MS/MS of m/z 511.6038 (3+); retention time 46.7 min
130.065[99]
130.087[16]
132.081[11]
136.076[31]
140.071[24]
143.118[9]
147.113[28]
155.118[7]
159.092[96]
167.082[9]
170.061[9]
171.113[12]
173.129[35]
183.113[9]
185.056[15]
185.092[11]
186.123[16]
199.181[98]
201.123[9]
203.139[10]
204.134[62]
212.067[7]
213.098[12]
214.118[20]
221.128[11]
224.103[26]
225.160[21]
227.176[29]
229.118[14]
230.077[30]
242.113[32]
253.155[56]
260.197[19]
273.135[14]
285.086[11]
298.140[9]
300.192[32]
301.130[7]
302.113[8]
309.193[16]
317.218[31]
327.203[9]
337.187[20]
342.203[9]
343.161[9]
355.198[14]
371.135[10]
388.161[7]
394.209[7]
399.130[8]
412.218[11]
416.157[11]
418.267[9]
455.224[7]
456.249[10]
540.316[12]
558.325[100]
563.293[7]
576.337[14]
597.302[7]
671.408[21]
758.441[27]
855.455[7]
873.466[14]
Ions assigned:
| m/z | ion |
|---|---|
| 130.09 | y1-NH3 |
| 143.12 | internal LG-CO |
| 147.11 | y1 |
| 159.09 | immonium W |
| 171.11 | internal LG |
| 186.12 | y2-H2O |
| 199.18 | a2 |
| 201.12 | y4-NH3++ |
| 204.13 | y2 |
| 227.18 | b2 |
| 229.12 | internal LD |
| 230.08 | internal DN |
| 273.14 | internal NW-CO |
| 300.19 | y3-NH3 |
| 301.13 | internal NW |
| 302.11 | internal WD |
| 317.22 | y3 |
| 342.20 | b3 |
| 343.16 | internal LDN |
| 416.16 | internal DNW |
| 418.27 | y4 |
| 456.25 | b4 |
| 558.33 | y6-H2O |
| 576.34 | y6 |
| 671.41 | y7-H2O |
| 758.44 | y8-H2O |
| 873.47 | y9-H2O |
Suggested sequence: LLDNWDSLGTTLGK
Conf.: 99%
PTMs: none
Chemical formula: C68H109N17O23
Monoisotopic mass: 1531.7882 Da
Mass error: +0.9 ppm
Matched intensity: 54%
Protein match: Apolipoprotein A-I (APOA1, A0A9L0RR06)
Order not fixed by the main ion series: W5-L8, G9-T10

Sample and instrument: Material from Equus caballus was analysed. Experimental condition: material: synovial fluid; health: healthy; collection: post mortem, abattoir; extract: ProteoMiner low-abundance protein enrichment, on-bead tryptic digest. The proteins had been digested by trypsin. Instrument of acquisition: Q Exactive.